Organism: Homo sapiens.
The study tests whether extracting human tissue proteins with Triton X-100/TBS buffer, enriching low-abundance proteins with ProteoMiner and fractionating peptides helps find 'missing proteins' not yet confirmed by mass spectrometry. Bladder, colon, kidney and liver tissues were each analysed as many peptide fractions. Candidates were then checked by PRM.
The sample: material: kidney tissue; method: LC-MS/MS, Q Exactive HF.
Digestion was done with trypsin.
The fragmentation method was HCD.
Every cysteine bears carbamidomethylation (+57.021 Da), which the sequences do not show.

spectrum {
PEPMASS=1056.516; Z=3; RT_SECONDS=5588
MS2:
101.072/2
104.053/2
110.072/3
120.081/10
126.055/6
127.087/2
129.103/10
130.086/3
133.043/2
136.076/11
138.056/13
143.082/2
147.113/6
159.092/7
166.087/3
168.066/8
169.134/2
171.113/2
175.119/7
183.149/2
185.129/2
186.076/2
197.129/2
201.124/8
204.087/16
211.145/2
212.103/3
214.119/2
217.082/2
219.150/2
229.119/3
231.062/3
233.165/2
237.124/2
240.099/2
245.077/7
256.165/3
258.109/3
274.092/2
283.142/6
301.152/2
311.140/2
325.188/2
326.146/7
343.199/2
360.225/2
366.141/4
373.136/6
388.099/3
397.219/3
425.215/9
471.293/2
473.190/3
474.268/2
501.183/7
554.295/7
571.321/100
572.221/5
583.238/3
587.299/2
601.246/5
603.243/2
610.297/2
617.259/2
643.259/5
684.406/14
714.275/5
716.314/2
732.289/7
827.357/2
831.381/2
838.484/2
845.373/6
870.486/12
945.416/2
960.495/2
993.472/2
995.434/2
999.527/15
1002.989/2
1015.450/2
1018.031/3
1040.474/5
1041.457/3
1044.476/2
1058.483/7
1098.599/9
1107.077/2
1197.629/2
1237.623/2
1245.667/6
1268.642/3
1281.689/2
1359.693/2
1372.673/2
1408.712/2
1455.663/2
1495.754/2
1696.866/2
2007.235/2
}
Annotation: 101.07 immonium Q; 104.05 immonium M; 120.08 immonium F; 129.10 y1-H2O; 130.09 y1-NH3; 136.08 immonium Y; 147.11 y1; 159.09 immonium W; 183.15 internal-IP-CO; 201.12 a2; 211.15 internal-IP; 212.10 internal-PN; 214.12 internal-NV; 217.08 internal-DE-CO; 229.12 b2; 240.10 internal-EQ-H2O; 245.08 internal-DE; 258.11 internal-EQ; 311.14 internal-YF; 325.19 internal-IPN; 326.15 internal-PNN; 343.20 y3-NH3; 360.23 y3; 373.14 internal-DEQ; 425.22 internal-PNNV; 473.19 b4; 474.27 y4; 554.30 y5-NH3; 571.32 y5; 583.24 b5-H2O; 601.25 b5; 684.41 y6; 714.28 b6-H2O; 732.29 b6; 827.36 b7-H2O; 845.37 b7; 870.49 y7; 999.53 y8; 1040.47 b9-H2O; 1041.46 b9-NH3; 1058.48 b9; 1098.60 y9; 1245.67 y10; 1495.75 y12
Proposed sequence: EVDEQMLNVQNK(+43.01)NSSYFVEWIPNNVK (confidence 0.90)
PTMs: carbamylation on K12
Formula: C139H211N37O46S
Calculated mass: 3166.5030 Da
Matched intensity: 65%
Bond coverage: 16 of 25
Residues the ladder does not order: E1-V2, D3-E4, N8-V9, Q10-S14, S15-Y16, N24-V25